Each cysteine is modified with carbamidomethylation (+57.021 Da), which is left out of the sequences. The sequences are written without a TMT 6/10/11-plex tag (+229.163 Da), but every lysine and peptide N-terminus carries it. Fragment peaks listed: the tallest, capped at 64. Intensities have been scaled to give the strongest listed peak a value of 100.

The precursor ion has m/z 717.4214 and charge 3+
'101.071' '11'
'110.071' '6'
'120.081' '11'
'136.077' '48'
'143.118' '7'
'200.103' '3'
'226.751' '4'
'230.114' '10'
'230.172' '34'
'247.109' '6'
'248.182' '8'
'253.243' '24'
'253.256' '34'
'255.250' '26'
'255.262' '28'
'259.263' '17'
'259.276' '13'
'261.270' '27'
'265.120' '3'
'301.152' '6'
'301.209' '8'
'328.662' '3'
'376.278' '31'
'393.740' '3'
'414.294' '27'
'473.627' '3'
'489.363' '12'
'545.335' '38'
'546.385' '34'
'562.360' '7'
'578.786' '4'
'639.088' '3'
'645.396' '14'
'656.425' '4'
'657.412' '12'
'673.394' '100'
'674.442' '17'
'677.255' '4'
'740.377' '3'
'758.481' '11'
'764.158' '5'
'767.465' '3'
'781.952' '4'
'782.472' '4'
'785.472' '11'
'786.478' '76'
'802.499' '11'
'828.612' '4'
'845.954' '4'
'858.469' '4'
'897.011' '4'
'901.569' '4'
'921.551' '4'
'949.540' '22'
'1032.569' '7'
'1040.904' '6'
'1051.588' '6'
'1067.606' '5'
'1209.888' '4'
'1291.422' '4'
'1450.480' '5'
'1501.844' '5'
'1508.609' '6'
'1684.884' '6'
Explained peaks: {"376.278": "y1+ +K", "489.363": "y2+ +I", "546.385": "y3+ +G", "674.442": "y4+ +Q", "802.499": "y5+ +Q", "901.569": "y6+ +V", "301.209": "b1+ +A", "414.294": "b2+ +L", "545.335": "b3+ +M", "673.394": "b4+ +Q", "786.478": "b5+ +I", "949.540": "b6+ +Y", "657.412": "y4-NH3+", "785.472": "y5-NH3+", "645.396": "a4+", "758.481": "a5+", "921.551": "a6+", "200.103": "QA internal", "230.114": "TQ internal", "247.109": "YT-H2O internal", "265.120": "YT internal", "301.152": "TQA internal", "101.071": "imm. Q", "136.077": "imm. Y", "230.172": "cleaved tag"}
Leading candidate: ALMQIYTQAVQQGIK (99%)
Cleavages seen: 12 of 14 | Taxon: Mytilus galloprovincialis | Order taken from the database: T7-A9

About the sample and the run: Sample origin: Mytilus galloprovincialis. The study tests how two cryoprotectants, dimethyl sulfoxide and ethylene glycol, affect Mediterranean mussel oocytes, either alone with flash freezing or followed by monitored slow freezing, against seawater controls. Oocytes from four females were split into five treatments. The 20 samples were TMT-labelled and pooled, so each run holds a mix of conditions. Sample conditions: material: oocytes; multiplexed conditions: seawater control, DMSO 1.5 M, ethylene glycol 1.5 M, each cryoprotectant with flash freezing or monitored slow freezing; fraction: 8. The digest was prepared with trypsin. Which instrument? LTQ Orbitrap Elite.